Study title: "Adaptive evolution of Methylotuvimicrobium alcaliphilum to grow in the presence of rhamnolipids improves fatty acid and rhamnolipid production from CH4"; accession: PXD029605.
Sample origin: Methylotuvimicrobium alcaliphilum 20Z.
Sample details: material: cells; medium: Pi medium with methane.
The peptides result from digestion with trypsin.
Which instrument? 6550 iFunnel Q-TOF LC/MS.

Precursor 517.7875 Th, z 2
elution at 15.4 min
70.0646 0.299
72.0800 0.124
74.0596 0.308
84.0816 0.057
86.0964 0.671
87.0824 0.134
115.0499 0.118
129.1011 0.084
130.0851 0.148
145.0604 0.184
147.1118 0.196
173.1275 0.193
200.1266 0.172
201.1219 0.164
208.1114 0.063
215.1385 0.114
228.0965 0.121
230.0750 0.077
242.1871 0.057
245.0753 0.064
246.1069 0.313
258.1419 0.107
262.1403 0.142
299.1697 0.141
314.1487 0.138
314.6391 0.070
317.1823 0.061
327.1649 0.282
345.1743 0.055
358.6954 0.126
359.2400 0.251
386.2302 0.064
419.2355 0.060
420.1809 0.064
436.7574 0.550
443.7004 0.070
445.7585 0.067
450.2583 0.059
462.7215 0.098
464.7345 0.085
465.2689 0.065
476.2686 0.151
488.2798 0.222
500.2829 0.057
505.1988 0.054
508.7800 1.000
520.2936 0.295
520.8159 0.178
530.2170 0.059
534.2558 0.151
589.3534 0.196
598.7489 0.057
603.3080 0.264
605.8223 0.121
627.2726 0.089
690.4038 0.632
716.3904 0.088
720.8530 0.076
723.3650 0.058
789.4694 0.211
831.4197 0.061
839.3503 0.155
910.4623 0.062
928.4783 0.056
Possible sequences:
  SGTVTLTLDK (0.99)
Molecular formula: C44H79N11O17
Cleavages seen: 7 of 9
Source protein: Uncharacterized protein (MEALZ_0105, G4SUI3)
Protein's organism: Methylotuvimicrobium alcaliphilum
Precursor neutral mass: 1033.560 Da
Stretches of unproven order: S1-G2, T7-L8
Explained peaks: {"immonium V": 72.0800, "immonium T": 74.0596, "immonium K-17": 84.0816, "immonium L/I": 86.0964, "y1-18": 129.1011, "y1-17": 130.0851, "b2": 145.0604, "y1": 147.1118, "int TV-28": 173.1275, "int TV": 201.1219, "int TL": 215.1385, "b3-18": 228.0965, "b3": 246.1069, "int GTV": 258.1419, "y2": 262.1403, "a4": 317.1823, "b4-18": 327.1649, "b4": 345.1743, "y7-18(2+)": 386.2302, "y8-18(2+)": 436.7574, "y8(2+)": 445.7585, "y9-18(2+)": 465.2689, "y4": 476.2686, "precursor-18(2+)": 508.7800, "y5": 589.3534, "y6": 690.4038, "y7": 789.4694}